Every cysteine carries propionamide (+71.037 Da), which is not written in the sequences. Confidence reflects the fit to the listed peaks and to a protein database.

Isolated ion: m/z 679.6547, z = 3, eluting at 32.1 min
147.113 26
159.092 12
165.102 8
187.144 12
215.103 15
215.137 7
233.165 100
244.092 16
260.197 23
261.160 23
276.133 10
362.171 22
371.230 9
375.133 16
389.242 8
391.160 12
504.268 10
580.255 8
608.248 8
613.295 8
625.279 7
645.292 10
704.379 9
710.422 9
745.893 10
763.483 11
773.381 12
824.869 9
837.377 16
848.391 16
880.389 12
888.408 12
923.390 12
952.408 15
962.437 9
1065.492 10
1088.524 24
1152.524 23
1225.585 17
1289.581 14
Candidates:
  LFQDMLHSIDWM[Oxidation]DEIK (confidence 0.98)
Formula: C91H137N21O28S2 | Monoisotopic mass: 2035.9383 Da | Error: +1.9 ppm | Share of listed intensity explained: 73% | Cleavages seen: 11 of 15 | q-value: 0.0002 | Protein: Spectrin beta chain, erythrocytic (SPTB, P11277) | Position in protein: 533-548 | Protein's organism: Homo sapiens | Order taken from the database: Q3-L6, W11-M12
Peak labels: y1 at 147.113 | y2 at 260.197 | y3 at 389.242 | y4 at 504.268 | y6 at 837.377 | y7 at 952.408 | y8 at 1065.492 | y9 at 1152.524 | y10 at 1289.581 | y10++ at 645.292 | y15++ at 962.437 | b2 at 261.160 | b13++ at 824.869 | y3-H2O at 371.230 | y6-CH4SO at 773.381 | y7-CH4SO at 888.408 | y9-CH4SO at 1088.524 | y10-CH4SO at 1225.585 | y10-CH4SO++ at 613.295 | a2 at 233.165 | internal QD at 244.092 | internal FQ at 276.133 | internal QDM at 375.133 | internal FQD at 391.160 | immonium W at 159.092

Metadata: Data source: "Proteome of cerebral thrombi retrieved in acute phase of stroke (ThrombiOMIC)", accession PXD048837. The biological source of the sample is Homo sapiens. Conditions of this sample: material: cerebral thrombus; clinical group: acute ischemic stroke with large vessel occlusion; treatment: mechanical thrombectomy; extract: gel portion 130-40 kDa, in-gel tryptic digest. The protein sample was treated with trypsin for digestion. Precursors were fragmented using HCD; instrument: Q Exactive.